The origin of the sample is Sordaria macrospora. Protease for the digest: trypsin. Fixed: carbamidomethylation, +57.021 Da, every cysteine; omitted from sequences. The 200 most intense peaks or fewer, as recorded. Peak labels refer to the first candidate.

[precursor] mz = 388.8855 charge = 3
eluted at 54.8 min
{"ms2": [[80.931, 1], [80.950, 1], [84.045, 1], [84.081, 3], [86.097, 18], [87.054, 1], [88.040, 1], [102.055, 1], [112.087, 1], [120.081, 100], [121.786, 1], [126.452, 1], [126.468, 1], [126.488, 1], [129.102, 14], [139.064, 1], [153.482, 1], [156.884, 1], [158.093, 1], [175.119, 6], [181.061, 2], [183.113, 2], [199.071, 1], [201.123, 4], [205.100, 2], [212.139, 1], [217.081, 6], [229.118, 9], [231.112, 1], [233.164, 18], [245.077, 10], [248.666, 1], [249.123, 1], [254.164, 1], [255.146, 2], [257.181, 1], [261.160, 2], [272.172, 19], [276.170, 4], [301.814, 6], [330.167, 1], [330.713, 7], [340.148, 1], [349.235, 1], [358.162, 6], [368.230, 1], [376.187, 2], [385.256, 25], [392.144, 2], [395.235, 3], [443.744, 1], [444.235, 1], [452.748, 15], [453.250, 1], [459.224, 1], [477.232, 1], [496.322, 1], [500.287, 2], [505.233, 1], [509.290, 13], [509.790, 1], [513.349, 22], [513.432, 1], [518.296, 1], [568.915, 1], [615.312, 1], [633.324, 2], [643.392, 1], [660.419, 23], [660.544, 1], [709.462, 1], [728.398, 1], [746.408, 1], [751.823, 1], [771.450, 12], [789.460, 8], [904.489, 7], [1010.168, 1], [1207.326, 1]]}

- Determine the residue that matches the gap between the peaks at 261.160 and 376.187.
  Delta = 115.027; match: aspartate (D) (residue mass 115.027).

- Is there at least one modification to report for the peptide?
  Negative.

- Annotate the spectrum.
  175.119 = y1 +R; 272.172 = y2 +P; 385.256 = y3 +L; 513.349 = y4 +K; 257.181 = y4++; 660.419 = y5 +F; 330.713 = y5++; 789.460 = y6 +E; 395.235 = y6++; 904.489 = y7 +D; 452.748 = y7++; 509.290 = y8++ +L; 261.160 = b2 +FL; 376.187 = b3 +D; 505.233 = b4 +E; 158.093 = y1-NH3; 255.146 = y2-NH3; 368.230 = y3-NH3; 496.322 = y4-NH3; 248.666 = y4-NH3++; 643.392 = y5-NH3; 771.450 = y6-H2O; 443.744 = y7-H2O++; 444.235 = y7-NH3++; 500.287 = y8-H2O++; 233.164 = a2; 477.232 = a4; 201.123 = LD-CO internal; 217.081 = DE-CO internal; 229.118 = LD internal; 245.077 = DE internal; 276.170 = FK internal; 340.148 = LDE-H2O internal; 358.162 = LDE internal; 392.144 = DEF internal; 518.296 = EFKL internal; 84.045 = immonium E-H2O; 84.081 = immonium K-NH3; 86.097 = immonium L/I; 88.040 = immonium D; 102.055 = immonium E; 112.087 = immonium R-NH3; 120.081 = immonium F; 453.250 = y7++ isotope; 509.790 = y8++ isotope

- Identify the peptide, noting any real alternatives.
  FLDEFKLPR (prob. 99%)

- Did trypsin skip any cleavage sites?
  Missed cleavage count: 1; located after K6.

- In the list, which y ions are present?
  y1, y2, y3, y4, y5, y6, y7 and y8.

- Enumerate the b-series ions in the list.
  b2, b3 and b4.

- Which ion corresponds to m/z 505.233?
  Ion: b4. m/z: 505.233. Corresponds to the first 4 residues (FLDE), charge 1+.